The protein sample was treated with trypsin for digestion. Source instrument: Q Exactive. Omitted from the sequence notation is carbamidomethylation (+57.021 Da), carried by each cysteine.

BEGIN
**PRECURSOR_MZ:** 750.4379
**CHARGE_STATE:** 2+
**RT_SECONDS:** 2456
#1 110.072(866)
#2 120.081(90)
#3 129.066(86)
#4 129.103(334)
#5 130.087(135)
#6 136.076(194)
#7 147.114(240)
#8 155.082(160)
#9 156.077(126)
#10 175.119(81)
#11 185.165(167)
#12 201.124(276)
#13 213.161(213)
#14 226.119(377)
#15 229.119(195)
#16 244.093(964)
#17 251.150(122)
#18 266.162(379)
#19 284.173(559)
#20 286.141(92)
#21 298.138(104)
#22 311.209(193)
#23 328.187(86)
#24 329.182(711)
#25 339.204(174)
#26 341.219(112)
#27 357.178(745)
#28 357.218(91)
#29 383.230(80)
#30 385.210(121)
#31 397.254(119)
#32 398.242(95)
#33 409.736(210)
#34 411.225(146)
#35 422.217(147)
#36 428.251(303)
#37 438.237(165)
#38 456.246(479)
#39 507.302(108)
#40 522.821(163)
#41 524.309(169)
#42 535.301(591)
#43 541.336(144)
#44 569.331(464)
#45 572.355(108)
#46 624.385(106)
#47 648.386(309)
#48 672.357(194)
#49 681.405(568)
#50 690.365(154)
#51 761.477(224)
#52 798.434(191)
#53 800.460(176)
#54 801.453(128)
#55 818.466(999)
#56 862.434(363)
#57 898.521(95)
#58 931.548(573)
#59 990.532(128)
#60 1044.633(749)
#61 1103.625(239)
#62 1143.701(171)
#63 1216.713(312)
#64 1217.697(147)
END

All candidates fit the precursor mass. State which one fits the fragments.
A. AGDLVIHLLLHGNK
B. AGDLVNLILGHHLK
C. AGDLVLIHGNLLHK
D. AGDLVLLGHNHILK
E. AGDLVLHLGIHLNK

Candidate C.

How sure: confident, 99%
Peak identities: 110.072 imm H, 129.066 b(2), 129.103 y(1)-18, 130.087 y(1)-17, 147.114 y(1), 185.165 int(LV-28), 201.124 int(DL-28), 213.161 int(LV), 229.119 int(DL), 244.093 b(3), 251.150 int(IH), 266.162 y(2)-18, 284.173 y(2), 286.141 int(GDL), 328.187 int(DLV), 329.182 a(4), 341.219 int(NLL), 357.178 b(4), 385.210 int(GDLV), 397.254 y(3), 398.242 int(GNLL), 409.736 y(7)(2+), 422.217 int(IHGN), 428.251 a(5), 438.237 b(5)-18, 456.246 b(5), 522.821 y(9)(2+), 541.336 a(6), 569.331 b(6), 572.355 y(10)(2+), 624.385 y(5), 681.405 y(6), 818.466 y(7), 931.548 y(8), 990.532 b(10), 1044.633 y(9), 1103.625 b(11), 1143.701 y(10), 1216.713 b(12)